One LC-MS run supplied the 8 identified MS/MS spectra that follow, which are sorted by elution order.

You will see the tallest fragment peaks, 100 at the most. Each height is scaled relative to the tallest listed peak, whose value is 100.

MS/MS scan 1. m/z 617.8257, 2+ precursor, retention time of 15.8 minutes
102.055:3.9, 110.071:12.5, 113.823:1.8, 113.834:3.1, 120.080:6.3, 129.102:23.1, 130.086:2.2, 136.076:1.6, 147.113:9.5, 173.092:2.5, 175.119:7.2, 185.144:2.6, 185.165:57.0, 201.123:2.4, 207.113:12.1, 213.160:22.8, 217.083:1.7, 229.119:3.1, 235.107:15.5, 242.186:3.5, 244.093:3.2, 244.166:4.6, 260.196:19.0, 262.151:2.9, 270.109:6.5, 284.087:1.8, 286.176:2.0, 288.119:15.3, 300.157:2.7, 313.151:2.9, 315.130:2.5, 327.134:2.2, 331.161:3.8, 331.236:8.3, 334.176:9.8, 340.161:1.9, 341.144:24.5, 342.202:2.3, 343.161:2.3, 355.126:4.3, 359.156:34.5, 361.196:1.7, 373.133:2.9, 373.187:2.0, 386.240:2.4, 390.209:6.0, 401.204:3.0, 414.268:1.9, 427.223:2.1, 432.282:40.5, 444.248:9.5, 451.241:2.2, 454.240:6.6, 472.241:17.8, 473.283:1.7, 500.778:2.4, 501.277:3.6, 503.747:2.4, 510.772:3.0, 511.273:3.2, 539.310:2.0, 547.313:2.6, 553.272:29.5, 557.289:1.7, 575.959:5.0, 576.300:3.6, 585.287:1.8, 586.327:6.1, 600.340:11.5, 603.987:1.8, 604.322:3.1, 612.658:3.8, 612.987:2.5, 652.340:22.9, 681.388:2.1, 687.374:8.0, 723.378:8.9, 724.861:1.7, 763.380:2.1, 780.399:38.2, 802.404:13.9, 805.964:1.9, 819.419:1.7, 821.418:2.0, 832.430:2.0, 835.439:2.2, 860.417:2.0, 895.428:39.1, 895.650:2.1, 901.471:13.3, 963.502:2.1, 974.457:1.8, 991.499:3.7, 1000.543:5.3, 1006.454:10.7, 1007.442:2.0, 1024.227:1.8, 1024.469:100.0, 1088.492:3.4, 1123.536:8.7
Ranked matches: {"SFVVDTPEGKR": "fairly confident, 90%"}
Formula: C54H87N15O18
Precursor mass error: +1.2 ppm
Measured neutral mass: 1233.637 Da
What each peak is:
m/z 102.055: imm. E
m/z 120.080: imm. F
m/z 175.119: y1
m/z 207.113: a2
m/z 235.107: b2
m/z 334.176: b3
m/z 451.241: y8^2
m/z 500.778: y9^2
m/z 586.327: y5
m/z 687.374: y6
m/z 802.404: y7
m/z 901.471: y8
m/z 1000.543: y9
Apparently also in the isolation window: LVEDGAVYQSR (2+, m/z 618.82): b2 213.160, y2 262.151, b3 342.202, y3 390.209, y4 553.272, b6 585.287, y5 652.340, y6 723.378, y7 780.399, y8 895.428, y9 1024.469, y10 1123.536

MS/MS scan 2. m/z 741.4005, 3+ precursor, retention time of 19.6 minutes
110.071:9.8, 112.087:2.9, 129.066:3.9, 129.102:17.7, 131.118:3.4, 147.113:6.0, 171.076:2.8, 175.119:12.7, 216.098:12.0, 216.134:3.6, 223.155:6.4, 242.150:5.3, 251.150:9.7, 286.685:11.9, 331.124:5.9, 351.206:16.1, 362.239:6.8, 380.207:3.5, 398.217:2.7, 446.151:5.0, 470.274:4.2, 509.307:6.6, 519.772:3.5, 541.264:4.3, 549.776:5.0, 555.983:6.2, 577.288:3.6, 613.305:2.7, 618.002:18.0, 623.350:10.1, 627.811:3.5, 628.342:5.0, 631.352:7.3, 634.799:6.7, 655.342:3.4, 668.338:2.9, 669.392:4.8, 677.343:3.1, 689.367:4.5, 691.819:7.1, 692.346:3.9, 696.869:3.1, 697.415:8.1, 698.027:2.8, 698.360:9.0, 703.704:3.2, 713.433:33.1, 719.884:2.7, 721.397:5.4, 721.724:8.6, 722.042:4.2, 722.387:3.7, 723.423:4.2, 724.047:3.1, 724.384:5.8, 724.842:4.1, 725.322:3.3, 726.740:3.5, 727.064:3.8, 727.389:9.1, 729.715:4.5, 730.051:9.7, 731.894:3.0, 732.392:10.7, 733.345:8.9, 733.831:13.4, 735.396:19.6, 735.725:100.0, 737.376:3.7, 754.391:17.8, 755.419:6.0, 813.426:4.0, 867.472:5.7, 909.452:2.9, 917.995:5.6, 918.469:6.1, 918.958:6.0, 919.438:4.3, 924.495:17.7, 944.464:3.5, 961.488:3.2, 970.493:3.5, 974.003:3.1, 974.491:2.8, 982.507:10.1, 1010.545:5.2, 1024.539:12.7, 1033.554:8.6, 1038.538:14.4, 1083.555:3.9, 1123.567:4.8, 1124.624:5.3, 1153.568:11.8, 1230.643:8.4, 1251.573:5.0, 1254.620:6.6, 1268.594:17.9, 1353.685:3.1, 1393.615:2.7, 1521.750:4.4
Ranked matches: {"LQEGERAKLVHMEERLGAR": "fairly confident, 90%"}
Formula: C93H160N32O29S
Precursor mass error: +2.1 ppm
Measured neutral mass: 2221.180 Da
What each peak is:
m/z 110.071: imm. H
m/z 112.087: imm. R-17
m/z 175.119: y1
m/z 242.150: b2
m/z 286.685: y5^2
m/z 351.206: y6^2
m/z 541.264: y9-17^2
m/z 549.776: y9^2
m/z 618.002: y16^3
m/z 631.352: b11^2
m/z 696.869: b12^2
m/z 703.704: y18^3
m/z 735.396: p-18^3
m/z 735.725: p-17^3
m/z 755.419: y13^2
m/z 813.426: y7-17
m/z 917.995: y16-17^2
m/z 944.464: y8-17
m/z 961.488: y8
m/z 982.507: y17-17^2
m/z 1024.539: b18^2
Apparently also in the isolation window: TNDDNGLMNFSKK (2+, m/z 742.35): y1 147.113, b2 216.098, b3 331.124, y3 362.239, b4 446.151, y4 509.307, y5 623.350, y6 754.391, y7 867.472, y8 924.495, y9 1038.538, y10 1153.568, y11 1268.594

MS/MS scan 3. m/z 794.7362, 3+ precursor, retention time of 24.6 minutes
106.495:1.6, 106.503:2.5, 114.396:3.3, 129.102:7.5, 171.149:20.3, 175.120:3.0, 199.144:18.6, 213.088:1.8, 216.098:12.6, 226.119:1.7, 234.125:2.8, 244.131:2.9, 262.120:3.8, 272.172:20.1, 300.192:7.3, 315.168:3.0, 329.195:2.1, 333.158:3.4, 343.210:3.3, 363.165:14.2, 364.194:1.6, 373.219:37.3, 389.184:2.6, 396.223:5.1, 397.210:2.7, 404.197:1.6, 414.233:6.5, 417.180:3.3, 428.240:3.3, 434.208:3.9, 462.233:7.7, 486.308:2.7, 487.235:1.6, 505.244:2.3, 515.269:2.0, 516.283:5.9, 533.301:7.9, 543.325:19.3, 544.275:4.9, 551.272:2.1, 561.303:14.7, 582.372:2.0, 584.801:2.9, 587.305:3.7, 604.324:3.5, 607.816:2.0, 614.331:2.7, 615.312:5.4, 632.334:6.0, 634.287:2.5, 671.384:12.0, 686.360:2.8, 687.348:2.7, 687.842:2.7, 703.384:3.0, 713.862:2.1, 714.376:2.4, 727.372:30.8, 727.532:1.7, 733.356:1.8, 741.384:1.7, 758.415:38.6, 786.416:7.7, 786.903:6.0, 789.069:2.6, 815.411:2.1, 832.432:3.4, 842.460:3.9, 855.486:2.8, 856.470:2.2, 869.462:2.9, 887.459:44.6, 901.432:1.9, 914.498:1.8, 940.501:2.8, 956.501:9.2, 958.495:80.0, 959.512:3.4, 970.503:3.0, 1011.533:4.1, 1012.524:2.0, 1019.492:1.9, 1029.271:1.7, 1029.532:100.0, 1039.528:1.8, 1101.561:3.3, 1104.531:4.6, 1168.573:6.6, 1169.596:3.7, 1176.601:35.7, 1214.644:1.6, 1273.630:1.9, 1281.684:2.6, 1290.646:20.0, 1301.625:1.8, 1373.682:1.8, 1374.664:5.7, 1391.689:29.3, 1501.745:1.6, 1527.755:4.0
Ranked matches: {"LRLAQMENPDLMDKPSAEPAR": "fairly confident, 90%"}
Formula: C100H168N30O33S2
Precursor mass error: +1.5 ppm
Measured neutral mass: 2381.187 Da
What each peak is:
m/z 175.120: y1
m/z 343.210: y3
m/z 364.194: y7^2
m/z 428.240: y8^2
m/z 551.272: y10^2
m/z 582.372: b5
m/z 584.801: b10^2
m/z 607.816: y11^2
m/z 632.334: b11-18^2
m/z 713.862: y13^2
m/z 727.372: y7
m/z 789.069: p-17^3
m/z 842.460: b7
m/z 956.501: b8
m/z 970.503: y9
m/z 1104.531: b20^2
m/z 1168.573: b10
m/z 1214.644: y11
m/z 1281.684: b11
m/z 1527.755: b13
Apparently also in the isolation window: VVTNFAAESQGITPR (2+, m/z 795.42): b2 199.144, y2 272.172, b3 300.192, y3 373.219, b4 414.233, y4 486.308, y5 543.325, b5 561.303, y6 671.384, b7 703.384, y7 758.415, y8 887.459, y9 958.495, y10 1029.532, y11 1176.601, y12 1290.646, y13 1391.689

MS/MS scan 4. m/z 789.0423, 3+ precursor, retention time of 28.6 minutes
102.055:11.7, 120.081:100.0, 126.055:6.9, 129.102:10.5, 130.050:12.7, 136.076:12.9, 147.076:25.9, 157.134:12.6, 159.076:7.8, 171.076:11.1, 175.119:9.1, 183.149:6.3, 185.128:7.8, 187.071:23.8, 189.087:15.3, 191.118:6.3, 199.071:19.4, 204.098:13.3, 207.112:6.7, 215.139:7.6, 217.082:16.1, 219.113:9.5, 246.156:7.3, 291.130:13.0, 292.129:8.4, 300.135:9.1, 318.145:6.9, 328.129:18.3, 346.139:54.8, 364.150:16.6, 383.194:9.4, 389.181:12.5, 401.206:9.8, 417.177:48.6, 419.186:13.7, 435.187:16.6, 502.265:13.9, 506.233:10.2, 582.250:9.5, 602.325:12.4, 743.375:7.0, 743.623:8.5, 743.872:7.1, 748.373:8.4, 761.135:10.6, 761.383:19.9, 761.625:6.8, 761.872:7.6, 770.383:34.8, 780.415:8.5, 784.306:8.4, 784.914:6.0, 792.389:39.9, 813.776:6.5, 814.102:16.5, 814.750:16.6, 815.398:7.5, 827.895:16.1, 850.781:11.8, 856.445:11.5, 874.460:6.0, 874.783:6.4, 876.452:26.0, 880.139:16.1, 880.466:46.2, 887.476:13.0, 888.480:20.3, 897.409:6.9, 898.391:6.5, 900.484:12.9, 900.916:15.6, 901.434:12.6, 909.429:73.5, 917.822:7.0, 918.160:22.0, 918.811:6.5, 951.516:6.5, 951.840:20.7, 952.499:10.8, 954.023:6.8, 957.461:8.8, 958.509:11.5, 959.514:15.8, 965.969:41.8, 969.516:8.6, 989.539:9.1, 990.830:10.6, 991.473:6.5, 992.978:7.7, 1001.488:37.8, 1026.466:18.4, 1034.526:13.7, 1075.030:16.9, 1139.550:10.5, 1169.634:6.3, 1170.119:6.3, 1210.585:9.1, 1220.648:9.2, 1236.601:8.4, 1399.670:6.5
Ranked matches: {"ESFAIYDARYDNKPLYQSGQ": "confident, 99%"}
Formula: C106H153N27O35
Precursor mass error: +1.2 ppm
Measured neutral mass: 2364.105 Da
What each peak is:
m/z 102.055: a1
m/z 120.081: imm. F
m/z 130.050: y1-17
m/z 136.076: imm. Y
m/z 147.076: y1
m/z 157.134: internal AI-28
m/z 185.128: internal AI
m/z 187.071: y2-17
m/z 189.087: a2
m/z 191.118: internal FA-28
m/z 199.071: b2-18
m/z 204.098: y2
m/z 217.082: b2
m/z 219.113: internal FA
m/z 291.130: y3
m/z 292.129: internal YQ
m/z 346.139: b3-18
m/z 364.150: b3
m/z 417.177: b4-18
m/z 419.186: y4
m/z 435.187: b4
m/z 502.265: internal PLYQ
m/z 506.233: internal YDAR
m/z 582.250: y5
m/z 761.383: y13-18^2
m/z 761.872: y13-17^2
m/z 770.383: y13^2
m/z 792.389: y7
m/z 827.895: y14^2
m/z 900.916: y15-17^2
m/z 909.429: y15^2
m/z 957.461: y16-17^2
m/z 965.969: y16^2
m/z 992.978: y17-17^2
m/z 1001.488: y17^2
m/z 1034.526: y9
m/z 1075.030: y18^2

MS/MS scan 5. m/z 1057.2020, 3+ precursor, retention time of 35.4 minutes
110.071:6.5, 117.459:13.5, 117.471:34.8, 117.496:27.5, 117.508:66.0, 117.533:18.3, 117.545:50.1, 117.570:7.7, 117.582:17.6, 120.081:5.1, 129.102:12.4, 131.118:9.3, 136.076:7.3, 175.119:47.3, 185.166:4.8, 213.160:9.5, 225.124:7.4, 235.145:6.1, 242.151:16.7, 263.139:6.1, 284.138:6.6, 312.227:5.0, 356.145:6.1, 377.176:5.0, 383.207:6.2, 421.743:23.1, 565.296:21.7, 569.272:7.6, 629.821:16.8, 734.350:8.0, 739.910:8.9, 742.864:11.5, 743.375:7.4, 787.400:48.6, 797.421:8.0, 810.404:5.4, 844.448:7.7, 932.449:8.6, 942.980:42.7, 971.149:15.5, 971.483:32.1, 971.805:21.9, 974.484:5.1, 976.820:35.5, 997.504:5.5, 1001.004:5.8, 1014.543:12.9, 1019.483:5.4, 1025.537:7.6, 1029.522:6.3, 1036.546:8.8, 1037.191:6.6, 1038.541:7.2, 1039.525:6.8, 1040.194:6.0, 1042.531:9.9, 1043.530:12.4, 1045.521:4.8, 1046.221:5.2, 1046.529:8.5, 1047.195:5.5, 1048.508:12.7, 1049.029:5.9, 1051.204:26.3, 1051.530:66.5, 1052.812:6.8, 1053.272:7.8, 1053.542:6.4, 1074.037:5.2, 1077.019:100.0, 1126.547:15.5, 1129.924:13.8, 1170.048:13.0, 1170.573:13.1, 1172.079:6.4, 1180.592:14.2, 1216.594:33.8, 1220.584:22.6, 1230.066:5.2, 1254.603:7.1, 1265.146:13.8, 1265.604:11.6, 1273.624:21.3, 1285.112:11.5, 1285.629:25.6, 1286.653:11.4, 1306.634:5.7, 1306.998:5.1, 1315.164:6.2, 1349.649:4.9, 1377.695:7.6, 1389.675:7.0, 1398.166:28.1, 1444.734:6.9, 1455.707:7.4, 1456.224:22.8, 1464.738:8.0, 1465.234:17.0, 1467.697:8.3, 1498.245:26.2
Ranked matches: {"LQPWVADGRFDSSLLPEESAELRNFHR": "fairly confident, 90%"}
Formula: C141H213N41O43
Precursor mass error: +3.2 ppm
Measured neutral mass: 3168.584 Da
What each peak is:
m/z 110.071: imm. H
m/z 120.081: imm. F
m/z 175.119: y1
m/z 225.124: b2-17
m/z 242.151: b2
m/z 356.145: internal PEE
m/z 383.207: internal PWV
m/z 421.743: y6^2
m/z 565.296: y9^2
m/z 569.272: internal PWVAD
m/z 629.821: y10^2
m/z 734.350: y12-17^2
m/z 742.864: y12^2
m/z 810.404: b7
m/z 942.980: y16^2
m/z 976.820: y25^3
m/z 1025.537: y8-17
m/z 1051.204: p-18^3
m/z 1051.530: p-17^3
m/z 1074.037: y18^2
m/z 1172.079: y20-17^2
m/z 1180.592: y20^2
m/z 1273.624: y22^2
m/z 1285.629: b11
m/z 1455.707: y25-18^2
m/z 1456.224: y25-17^2
m/z 1464.738: y25^2
m/z 1465.234: y25^2 M+1
m/z 1467.697: y12-17
m/z 1498.245: b26^2

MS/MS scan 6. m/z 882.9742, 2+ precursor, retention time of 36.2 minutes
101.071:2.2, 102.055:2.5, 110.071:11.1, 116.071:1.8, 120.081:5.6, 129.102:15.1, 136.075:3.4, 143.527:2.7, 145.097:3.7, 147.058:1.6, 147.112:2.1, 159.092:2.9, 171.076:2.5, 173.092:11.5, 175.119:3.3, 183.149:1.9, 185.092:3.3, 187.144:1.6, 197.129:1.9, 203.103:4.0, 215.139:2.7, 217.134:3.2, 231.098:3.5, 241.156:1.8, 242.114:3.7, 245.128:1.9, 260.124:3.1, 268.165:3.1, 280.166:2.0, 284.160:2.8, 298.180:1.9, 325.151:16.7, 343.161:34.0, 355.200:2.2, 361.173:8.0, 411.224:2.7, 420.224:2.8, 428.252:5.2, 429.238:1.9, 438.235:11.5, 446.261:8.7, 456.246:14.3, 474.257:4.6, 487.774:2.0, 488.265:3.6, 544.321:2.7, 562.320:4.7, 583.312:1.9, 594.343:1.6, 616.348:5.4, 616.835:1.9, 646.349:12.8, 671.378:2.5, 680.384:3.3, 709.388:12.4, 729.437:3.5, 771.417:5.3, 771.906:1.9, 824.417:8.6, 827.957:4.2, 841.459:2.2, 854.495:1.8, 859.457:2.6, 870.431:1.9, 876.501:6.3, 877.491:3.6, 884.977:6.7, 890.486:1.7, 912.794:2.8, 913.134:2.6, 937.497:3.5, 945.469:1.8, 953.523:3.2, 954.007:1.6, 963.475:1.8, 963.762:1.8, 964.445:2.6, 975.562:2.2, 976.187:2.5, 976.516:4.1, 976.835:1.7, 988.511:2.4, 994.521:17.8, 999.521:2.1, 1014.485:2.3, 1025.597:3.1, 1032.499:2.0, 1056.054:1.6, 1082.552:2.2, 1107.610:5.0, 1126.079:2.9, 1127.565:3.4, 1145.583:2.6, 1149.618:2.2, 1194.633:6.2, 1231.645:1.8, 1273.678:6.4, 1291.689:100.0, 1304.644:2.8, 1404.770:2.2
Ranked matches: {"TASTIPSIGIDFGGTSIK": "confident, 99%"}
Formula: C78H129N19O27
Precursor mass error: +1.9 ppm
Measured neutral mass: 1763.934 Da
What each peak is:
m/z 120.081: imm. F
m/z 129.102: y1-18
m/z 145.097: a2
m/z 147.112: y1
m/z 173.092: b2
m/z 185.092: internal PS
m/z 187.144: internal TI-28
m/z 197.129: internal TI-18
m/z 215.139: internal TI
m/z 242.114: b3-18
m/z 260.124: b3
m/z 343.161: b4-18
m/z 355.200: internal PSIG
m/z 361.173: b4
m/z 446.261: a5
m/z 456.246: b5-18
m/z 474.257: b5
m/z 488.265: y5-17
m/z 562.320: y6
m/z 583.312: internal PSIGID
m/z 646.349: y13^2
m/z 709.388: y7
m/z 771.417: b8
m/z 824.417: y8
m/z 937.497: y9
m/z 976.516: y10-18
m/z 994.521: y10
m/z 1107.610: y11
m/z 1194.633: y12
m/z 1273.678: y13-18
m/z 1291.689: y13
m/z 1404.770: y14

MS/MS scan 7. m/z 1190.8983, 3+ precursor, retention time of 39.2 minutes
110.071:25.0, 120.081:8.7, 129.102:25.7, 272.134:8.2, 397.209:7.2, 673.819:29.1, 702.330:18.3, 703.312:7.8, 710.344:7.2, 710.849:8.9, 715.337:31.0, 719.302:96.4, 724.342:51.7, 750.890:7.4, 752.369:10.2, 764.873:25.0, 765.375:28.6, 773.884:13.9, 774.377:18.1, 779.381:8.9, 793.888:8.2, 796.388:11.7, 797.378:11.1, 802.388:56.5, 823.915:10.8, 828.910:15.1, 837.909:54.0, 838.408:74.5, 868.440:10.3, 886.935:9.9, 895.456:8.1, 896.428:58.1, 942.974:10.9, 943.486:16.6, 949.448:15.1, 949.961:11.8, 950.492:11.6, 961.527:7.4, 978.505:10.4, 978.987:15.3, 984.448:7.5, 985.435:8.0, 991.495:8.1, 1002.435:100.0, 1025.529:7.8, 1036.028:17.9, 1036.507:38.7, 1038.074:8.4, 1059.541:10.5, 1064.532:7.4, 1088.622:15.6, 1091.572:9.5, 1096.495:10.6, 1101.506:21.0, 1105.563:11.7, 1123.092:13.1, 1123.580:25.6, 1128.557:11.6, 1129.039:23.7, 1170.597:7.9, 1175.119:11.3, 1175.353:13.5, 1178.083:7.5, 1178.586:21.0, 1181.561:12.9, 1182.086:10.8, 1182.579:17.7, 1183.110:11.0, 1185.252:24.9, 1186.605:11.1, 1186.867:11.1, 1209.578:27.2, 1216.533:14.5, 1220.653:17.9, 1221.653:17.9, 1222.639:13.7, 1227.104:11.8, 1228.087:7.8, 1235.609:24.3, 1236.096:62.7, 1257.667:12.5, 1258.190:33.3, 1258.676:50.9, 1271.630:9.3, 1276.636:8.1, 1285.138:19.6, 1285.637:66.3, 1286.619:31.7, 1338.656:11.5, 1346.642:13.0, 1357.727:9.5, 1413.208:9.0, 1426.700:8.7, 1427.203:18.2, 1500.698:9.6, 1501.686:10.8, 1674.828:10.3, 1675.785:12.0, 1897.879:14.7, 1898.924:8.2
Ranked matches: {"RDGYGTFVPCLHTVGAPLADGQVDVPWPCNEEK": "confident, 99%"}
Formula: C158H236N42O49S2
Precursor mass error: +0.6 ppm
Measured neutral mass: 3569.673 Da
What each peak is:
m/z 110.071: imm. H
m/z 120.081: imm. F
m/z 129.102: y1-18
m/z 272.134: b2
m/z 397.209: internal PLAD
m/z 673.819: b12^2
m/z 715.337: b13-18^2
m/z 719.302: y6
m/z 724.342: b13^2
m/z 764.873: b14-18^2
m/z 765.375: b14-17^2
m/z 773.884: b14^2
m/z 793.888: b15-17^2
m/z 802.388: b15^2
m/z 828.910: b16-18^2
m/z 837.909: b16^2
m/z 838.408: b16^2 M+1
m/z 868.440: a8
m/z 896.428: b8
m/z 942.974: b18^2
m/z 978.505: b19^2
m/z 984.448: y18^2
m/z 1002.435: y8
m/z 1036.028: b20^2
m/z 1064.532: b21^2
m/z 1096.495: b10
m/z 1101.506: y9
m/z 1128.557: b22^2
m/z 1178.083: b23^2
m/z 1181.561: y22^2
m/z 1209.578: b11
m/z 1216.533: y10
m/z 1227.104: b24-17^2
m/z 1235.609: b24^2
m/z 1276.636: b25-17^2
m/z 1285.138: b25^2
m/z 1346.642: b12
m/z 1426.700: b27^2
m/z 1427.203: b27^2 M+1
m/z 1500.698: y13
m/z 1674.828: b16

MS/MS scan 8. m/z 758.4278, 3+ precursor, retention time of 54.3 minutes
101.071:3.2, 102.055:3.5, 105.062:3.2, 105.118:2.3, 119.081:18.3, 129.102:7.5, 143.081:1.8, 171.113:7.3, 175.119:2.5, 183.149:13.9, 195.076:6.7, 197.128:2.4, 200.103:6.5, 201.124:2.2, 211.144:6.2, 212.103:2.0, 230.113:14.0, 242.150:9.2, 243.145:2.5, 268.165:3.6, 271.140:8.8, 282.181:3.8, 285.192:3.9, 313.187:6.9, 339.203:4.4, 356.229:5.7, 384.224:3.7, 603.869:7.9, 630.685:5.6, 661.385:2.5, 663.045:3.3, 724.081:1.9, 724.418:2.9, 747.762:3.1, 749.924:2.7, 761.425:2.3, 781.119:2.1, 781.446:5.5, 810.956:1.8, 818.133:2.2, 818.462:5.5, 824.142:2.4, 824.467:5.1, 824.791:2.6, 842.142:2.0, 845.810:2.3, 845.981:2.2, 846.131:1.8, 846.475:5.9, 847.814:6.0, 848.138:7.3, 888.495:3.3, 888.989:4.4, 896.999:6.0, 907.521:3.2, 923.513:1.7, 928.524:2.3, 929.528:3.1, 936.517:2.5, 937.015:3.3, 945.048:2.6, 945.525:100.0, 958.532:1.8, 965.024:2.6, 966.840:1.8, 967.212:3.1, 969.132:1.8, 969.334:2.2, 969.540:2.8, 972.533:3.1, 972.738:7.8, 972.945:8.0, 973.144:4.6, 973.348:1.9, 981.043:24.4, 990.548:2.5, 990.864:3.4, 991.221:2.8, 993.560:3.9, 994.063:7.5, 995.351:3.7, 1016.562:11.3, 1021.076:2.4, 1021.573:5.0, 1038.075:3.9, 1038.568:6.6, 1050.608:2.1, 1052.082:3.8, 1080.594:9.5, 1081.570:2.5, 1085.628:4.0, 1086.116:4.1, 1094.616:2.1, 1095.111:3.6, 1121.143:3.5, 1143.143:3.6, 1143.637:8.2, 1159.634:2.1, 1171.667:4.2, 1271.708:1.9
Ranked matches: {"LGAAAPTGLFWGTRTLLQMLR": "fairly confident, 90%"}
Formula: C104H169N29O26S
Precursor mass error: +4.5 ppm
Measured neutral mass: 2272.262 Da
What each peak is:
m/z 101.071: imm. Q
m/z 171.113: b2
m/z 175.119: y1
m/z 200.103: internal GAA
m/z 242.150: b3
m/z 271.140: internal GAAA
m/z 285.192: a4
m/z 313.187: b4
m/z 356.229: a5
m/z 384.224: b5
m/z 761.425: y12^2
m/z 846.475: y14^2
m/z 896.999: y15^2
m/z 936.517: y16-18^2
m/z 937.015: y16-17^2
m/z 945.525: y16^2
m/z 972.533: y17-17^2
m/z 981.043: y17^2
m/z 1016.562: y18^2
m/z 1052.082: y19^2
m/z 1080.594: y20^2
m/z 1171.667: y10-17

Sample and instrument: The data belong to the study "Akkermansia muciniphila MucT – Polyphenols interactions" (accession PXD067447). The sample is from Akkermansia muciniphila ATCC BAA-835. Conditions of this sample: strain: MucT (ATCC BAA-835); material: cells; medium: basal medium; treatment: vehicle control; time: 21 h. Digestion enzyme: trypsin. Instrument used: Orbitrap Exploris 480. Fragmentation used: HCD.